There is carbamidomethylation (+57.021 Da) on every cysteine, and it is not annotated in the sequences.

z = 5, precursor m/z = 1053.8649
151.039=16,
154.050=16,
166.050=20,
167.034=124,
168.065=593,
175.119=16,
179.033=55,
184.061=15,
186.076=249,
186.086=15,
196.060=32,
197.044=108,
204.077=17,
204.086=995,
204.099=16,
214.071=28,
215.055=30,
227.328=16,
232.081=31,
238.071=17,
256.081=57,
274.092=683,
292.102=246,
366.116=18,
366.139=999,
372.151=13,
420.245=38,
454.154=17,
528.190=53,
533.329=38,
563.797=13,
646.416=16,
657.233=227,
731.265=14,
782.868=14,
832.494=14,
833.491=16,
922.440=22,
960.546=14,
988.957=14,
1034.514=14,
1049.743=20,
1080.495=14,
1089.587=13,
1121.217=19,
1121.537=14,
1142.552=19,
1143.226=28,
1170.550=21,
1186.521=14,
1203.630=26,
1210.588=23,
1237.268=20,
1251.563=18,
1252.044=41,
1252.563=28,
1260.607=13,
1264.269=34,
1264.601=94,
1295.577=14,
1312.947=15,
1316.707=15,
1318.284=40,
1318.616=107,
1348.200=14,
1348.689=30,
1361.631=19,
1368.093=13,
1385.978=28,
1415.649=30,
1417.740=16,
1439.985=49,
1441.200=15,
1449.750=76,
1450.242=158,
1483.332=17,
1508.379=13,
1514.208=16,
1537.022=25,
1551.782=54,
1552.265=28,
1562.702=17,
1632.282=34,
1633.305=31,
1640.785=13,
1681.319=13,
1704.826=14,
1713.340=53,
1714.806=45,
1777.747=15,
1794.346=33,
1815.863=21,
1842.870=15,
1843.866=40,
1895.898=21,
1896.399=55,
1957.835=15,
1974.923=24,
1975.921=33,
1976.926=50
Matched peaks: oxonium HexNAc-2H2O at 168.065; oxonium HexNAc-H2O at 186.076; oxonium HexNAc at 204.086; oxonium NeuAc-H2O at 274.092; oxonium NeuAc at 292.102; oxonium HexHexNAc at 366.139; int(NEQ) at 372.151; y_4 at 420.245; oxonium Hex2HexNAc at 528.190; y_5 at 533.329; y_6 at 646.416; oxonium HexHexNAcNeuAc at 657.233; y_7 at 832.494; y_8 at 960.546; Y2^3 at 1034.514; y_9 at 1089.587; Y4^3 at 1142.552; y_10 at 1203.630; y_11 at 1316.707; Y0^2 at 1348.200; Y1^2 at 1449.750; Y1^2 M+1 at 1450.242; Y3^2 at 1632.282; Y4^2 at 1713.340; Y5^2 at 1794.346
Call: M(ox)VSHHN(HexNAc5Hex6NeuAc2)LTTGATLINEQWLLTTAK, 0.90
Elemental formula: C216H350N40O108S
Monoisotopic mass: 5264.2846 Da
Intensity explained: 69%
Bond coverage: 8 of 23
Precursor neutral mass: 5264.288 Da
Residues whose order the peaks leave open: M1-L13, T21-K24

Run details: Experimental condition: material: plasma. Proteins were proteolysed with trypsin. Fragmentation type: HCD.